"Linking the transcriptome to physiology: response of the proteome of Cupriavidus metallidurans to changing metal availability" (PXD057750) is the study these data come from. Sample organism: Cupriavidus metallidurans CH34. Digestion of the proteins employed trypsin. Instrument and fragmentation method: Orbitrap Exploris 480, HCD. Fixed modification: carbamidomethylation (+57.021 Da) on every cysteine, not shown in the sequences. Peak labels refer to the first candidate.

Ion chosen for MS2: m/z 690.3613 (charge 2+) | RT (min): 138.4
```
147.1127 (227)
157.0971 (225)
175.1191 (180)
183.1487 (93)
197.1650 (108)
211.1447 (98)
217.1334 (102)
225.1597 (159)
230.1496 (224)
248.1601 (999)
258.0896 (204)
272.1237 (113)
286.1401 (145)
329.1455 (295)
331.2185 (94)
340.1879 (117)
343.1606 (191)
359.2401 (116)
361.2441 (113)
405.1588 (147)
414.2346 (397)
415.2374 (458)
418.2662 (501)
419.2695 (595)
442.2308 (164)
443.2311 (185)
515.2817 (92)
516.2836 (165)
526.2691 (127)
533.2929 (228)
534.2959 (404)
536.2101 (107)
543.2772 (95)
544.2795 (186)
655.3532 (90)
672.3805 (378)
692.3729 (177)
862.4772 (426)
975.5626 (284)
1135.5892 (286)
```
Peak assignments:
175.1191 → y1
359.2401 → y3
692.3729 → y6
862.4772 → y8
975.5626 → y9
1135.5892 → y10
405.1588 → b3
217.1334 → a2
Candidate peptides:
  FPCLGLAFDALR, near certain
Mods: only the fixed ones | Precursor mass error: +0.9 ppm | Share of listed intensity explained: 18% | Bond coverage: 6 of 11 | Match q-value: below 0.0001 | From protein: 1-deoxy-D-xylulose 5-phosphate reductoisomerase (dxr, Q1LNF2) | Organism: Cupriavidus metallidurans | Precursor neutral mass: 1378.708 Da | Residues whose order the peaks leave open: F1-P2, G5-L6, A7-D9, A10-L11